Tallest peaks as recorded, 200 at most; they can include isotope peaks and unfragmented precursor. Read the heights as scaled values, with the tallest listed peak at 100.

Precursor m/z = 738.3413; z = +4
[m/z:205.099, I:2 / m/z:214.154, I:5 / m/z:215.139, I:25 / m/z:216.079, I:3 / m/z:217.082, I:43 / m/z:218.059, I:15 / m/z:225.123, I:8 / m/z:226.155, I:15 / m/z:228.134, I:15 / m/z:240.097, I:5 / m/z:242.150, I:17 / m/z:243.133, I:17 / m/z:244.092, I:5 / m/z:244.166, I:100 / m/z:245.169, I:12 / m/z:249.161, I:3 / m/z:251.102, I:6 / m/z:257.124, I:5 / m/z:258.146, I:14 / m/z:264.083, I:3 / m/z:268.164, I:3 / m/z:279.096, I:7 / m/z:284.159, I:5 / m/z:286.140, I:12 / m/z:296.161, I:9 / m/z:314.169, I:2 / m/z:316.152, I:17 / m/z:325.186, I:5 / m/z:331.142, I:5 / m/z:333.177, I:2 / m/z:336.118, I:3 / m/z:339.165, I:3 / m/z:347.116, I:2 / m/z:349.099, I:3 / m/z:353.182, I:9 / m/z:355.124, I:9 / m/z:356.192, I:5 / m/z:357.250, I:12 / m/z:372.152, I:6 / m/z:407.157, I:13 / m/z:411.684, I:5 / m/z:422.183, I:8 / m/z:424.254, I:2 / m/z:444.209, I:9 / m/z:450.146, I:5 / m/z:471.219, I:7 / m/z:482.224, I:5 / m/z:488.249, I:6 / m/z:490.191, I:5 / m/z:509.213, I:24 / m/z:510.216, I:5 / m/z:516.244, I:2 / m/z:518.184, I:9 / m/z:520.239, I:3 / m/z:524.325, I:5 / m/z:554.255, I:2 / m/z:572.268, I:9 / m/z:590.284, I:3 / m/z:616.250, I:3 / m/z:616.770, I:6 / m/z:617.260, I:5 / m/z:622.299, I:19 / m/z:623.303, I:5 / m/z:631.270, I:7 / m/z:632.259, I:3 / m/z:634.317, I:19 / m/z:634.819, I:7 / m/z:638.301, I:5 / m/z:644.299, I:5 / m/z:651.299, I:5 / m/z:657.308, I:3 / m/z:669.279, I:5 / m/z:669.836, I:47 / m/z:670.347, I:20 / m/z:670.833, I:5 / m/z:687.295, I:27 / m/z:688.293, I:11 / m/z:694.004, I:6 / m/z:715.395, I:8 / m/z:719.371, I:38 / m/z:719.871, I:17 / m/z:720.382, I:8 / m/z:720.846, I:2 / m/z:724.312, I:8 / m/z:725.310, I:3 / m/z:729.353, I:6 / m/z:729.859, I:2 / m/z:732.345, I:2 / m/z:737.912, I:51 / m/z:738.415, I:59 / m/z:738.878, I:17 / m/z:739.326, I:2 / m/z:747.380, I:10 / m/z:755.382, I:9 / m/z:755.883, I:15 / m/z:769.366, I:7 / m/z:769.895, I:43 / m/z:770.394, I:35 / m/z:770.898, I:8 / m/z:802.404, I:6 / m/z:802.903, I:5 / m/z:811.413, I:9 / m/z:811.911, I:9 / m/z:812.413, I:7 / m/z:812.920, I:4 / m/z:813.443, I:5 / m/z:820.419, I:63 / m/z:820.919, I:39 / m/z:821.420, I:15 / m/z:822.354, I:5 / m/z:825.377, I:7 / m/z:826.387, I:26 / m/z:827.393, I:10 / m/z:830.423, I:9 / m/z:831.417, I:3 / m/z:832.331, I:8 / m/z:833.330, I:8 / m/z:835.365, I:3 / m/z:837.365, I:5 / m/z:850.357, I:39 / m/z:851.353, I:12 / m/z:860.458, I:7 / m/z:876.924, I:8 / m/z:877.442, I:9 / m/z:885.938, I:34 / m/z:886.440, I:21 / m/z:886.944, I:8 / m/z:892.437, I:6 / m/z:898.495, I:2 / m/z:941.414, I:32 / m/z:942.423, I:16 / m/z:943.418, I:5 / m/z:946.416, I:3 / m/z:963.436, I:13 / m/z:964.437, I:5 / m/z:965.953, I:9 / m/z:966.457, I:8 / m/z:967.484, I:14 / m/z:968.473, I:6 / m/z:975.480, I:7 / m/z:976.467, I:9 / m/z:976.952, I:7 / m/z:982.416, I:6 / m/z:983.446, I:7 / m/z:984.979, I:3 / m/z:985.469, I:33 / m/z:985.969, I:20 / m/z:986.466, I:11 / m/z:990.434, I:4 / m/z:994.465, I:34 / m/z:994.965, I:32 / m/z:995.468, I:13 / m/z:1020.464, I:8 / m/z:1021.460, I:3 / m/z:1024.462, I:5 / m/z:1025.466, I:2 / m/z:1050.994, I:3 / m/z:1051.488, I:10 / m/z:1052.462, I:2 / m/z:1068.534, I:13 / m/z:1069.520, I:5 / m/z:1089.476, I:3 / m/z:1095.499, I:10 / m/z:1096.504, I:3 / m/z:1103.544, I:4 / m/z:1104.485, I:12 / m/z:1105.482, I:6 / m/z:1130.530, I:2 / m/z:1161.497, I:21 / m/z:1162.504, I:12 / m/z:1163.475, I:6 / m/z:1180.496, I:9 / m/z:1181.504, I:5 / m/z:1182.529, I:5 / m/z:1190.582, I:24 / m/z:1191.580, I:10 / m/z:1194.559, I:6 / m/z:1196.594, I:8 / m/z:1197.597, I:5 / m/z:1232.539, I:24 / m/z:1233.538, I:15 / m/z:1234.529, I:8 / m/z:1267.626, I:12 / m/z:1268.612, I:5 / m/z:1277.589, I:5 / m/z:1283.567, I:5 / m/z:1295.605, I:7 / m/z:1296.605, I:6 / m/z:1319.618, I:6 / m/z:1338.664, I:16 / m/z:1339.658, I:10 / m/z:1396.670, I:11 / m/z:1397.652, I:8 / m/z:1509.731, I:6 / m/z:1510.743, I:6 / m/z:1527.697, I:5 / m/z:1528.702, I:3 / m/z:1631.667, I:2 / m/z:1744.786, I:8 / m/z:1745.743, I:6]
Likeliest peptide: SEVQQDYIGC[Carbamidomethyl]MTTVAAQTHDTQEIPK
Assignment confidence: very strong
Calculated monoisotopic mass: 2949.3484 Da
Mass error: -4.2 ppm
Explained intensity: 50%
Cleavages seen: 21 of 25
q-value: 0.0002
Order not shown by the fragments: S1-E2, T21-E23, P25-K26
Fragment annotation:
217.08 b2
218.06 int. GC[Carbamidomethyl]
226.16 y2-H2O
228.13 int. VQ
242.15 int. VAA
244.09 int. QD
244.17 y2
245.17 y2 isotope
251.10 int. DY-CO
257.12 int. QQ
279.10 int. DY
316.15 b3
331.14 int. IGC[Carbamidomethyl]
349.10 int. GC[Carbamidomethyl]M
356.19 int. VQQ
357.25 y3
372.15 int. QQD
407.16 int. QDY
444.21 b4
450.15 int. GC[Carbamidomethyl]MT
471.22 int. VQQD
520.24 int. QDYI
554.26 b5-H2O
572.27 b5
590.28 y10-NH3++
634.32 y11++
634.82 y11++ isotope
644.30 y17+++
669.28 b6-H2O
669.84 y12++
687.30 b6
688.29 b6 isotope
715.40 y6
719.37 y13++
719.87 y13++ isotope
769.90 y14++
770.39 y14++ isotope
770.90 y14++ 2nd isotope
811.41 y15-H2O++
811.91 y15-H2O++ isotope
812.41 y15-H2O++ 2nd isotope
812.92 y15-H2O++ 3rd isotope
820.42 y15++
820.92 y15++ isotope
821.42 y15++ 2nd isotope
830.42 y7
833.33 b7-NH3
850.36 b7
851.35 b7 isotope
885.94 y16++
886.44 y16++ isotope
886.94 y16++ 2nd isotope
946.42 b8-NH3
963.44 b8
964.44 b8 isotope
965.95 y17++
967.48 y8
994.47 y18++
994.97 y18++ isotope
995.47 y18++ 2nd isotope
1020.46 b9
1021.46 b9 isotope
1052.46 b19-NH3++
1068.53 y9
1163.48 b10-NH3
1180.50 b10
1181.50 b10 isotope
1196.59 y10
1197.60 y10 isotope
1267.63 y11
1338.66 y12
1339.66 y12 isotope
Likely interfering peptide: ELAGYDGFLSSC[Carbamidomethyl]R [z=2] - b2 243.13, b3 314.17, y3 422.18, y4 509.21, y5 622.30, y6 769.37, y7 826.39, y8 941.41, b9 966.46, y9 1104.49, y10 1161.50, y11 1232.54

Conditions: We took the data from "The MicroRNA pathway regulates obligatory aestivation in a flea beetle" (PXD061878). Biological source: Psylliodes chrysocephalus. Sample details: material: whole body, adult females (pool of 4). Proteolysis was carried out with trypsin. Fragment spectra were generated by HCD and measured on Q Exactive.